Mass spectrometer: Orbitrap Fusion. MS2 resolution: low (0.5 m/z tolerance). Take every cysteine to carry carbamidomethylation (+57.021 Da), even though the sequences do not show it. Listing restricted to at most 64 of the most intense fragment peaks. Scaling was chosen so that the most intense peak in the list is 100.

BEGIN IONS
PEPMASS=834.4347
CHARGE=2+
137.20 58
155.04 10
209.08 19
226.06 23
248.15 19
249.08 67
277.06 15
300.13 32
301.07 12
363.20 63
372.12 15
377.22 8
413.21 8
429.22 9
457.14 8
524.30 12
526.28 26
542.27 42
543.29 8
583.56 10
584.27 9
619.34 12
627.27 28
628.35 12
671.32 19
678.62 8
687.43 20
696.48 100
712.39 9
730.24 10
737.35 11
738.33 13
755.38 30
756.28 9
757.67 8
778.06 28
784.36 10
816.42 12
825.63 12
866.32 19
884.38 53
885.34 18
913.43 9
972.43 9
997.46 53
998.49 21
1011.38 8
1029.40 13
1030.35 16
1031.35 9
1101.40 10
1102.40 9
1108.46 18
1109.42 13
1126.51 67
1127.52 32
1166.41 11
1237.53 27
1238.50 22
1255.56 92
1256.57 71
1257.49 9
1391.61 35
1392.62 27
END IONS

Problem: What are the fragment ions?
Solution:
ion	m/z
y1 +K[Label:13C(6)15N(2)]	155.04
y2 +A	226.06
y3 +H	363.20
y4 +Y	526.28
y5 +T	627.27
y6 +Q	755.38
y7 +E	884.38
y8 +L	997.46
y9 +E	1126.51
y10 +E	1255.56
y11 +K[Label:13C(6)15N(2)]	1391.61
y11 2+	696.48
y12 2+ +Y	778.06
b2 +LY	277.06
b3 +K[Label:13C(6)15N(2)]	413.21
b4 +E	542.27
b5 +E	671.32
b6 +L	784.36
b7 +E	913.43
b7 2+	457.14
b12 2+	757.67
y1-H2O	137.20
y2-NH3	209.08
y6-H2O	737.35
y6-NH3	738.33
y7-H2O	866.32
y9-H2O	1108.46
y10-H2O	1237.53
y11-H2O 2+	687.43
b4-H2O	524.30
a2	249.08
precursor-H2O 2+	825.63
b4 isotope	543.29
y5 isotope	628.35
y6 isotope	756.28
y7 isotope	885.34
y8 isotope	998.49
y9-H2O isotope	1109.42
y9 isotope	1127.52
y10 isotope	1256.57
y11 isotope	1392.62

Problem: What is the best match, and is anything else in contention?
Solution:
1. LYK[Label:13C(6)15N(2)]EELEQTYHAK[Label:13C(6)15N(2)]	99%

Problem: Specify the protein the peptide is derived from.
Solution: Lamin-B1 (LMNB1, P20700), residues 259 to 271.

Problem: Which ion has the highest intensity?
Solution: m/z 696.48 is due to y11 2+, that is, the last 11 residues (KEELEQTYHAK), charge 2+.

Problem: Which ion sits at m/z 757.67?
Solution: That peak, m/z 757.67, is b12 2+: the first 12 residues (LYKEELEQTYHA), charge 2+.